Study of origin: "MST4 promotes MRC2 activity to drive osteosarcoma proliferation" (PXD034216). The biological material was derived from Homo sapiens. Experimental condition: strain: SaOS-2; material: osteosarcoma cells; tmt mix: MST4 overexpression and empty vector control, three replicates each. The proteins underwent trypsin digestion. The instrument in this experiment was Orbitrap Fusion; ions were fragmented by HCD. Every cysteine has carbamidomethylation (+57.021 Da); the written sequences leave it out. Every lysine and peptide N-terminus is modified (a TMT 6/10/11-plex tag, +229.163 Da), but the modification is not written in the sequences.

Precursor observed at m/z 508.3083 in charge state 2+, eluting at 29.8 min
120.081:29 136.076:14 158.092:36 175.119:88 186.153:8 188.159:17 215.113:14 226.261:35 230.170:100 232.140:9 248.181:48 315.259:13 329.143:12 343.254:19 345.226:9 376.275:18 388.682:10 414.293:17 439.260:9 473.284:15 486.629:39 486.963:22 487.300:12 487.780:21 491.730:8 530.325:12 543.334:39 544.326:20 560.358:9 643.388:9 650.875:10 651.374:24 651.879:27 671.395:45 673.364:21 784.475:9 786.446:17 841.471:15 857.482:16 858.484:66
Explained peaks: 175.119 y1 +R, 232.140 y2 +G, 345.226 y3 +L, 473.284 y4 +Q, 673.364 y6 +AE, 343.254 b1 +L, 414.293 b2 +A, 543.334 b3 +E, 671.395 b4 +Q, 784.475 b5 +L, 158.092 y1-NH3, 215.113 y2-NH3, 315.259 a1, 329.143 internal AEQ, 230.170 cleaved tag
Best match: LAEQLGR
P(correct): 99%
Formula: C41[13C]4H79N12[15N]O13
Theoretical neutral mass: 1014.6025 Da
Matched intensity: 46%
Cleavages seen: 6 of 6
Neutral mass: 1014.602 Da
Stretches of unproven order: none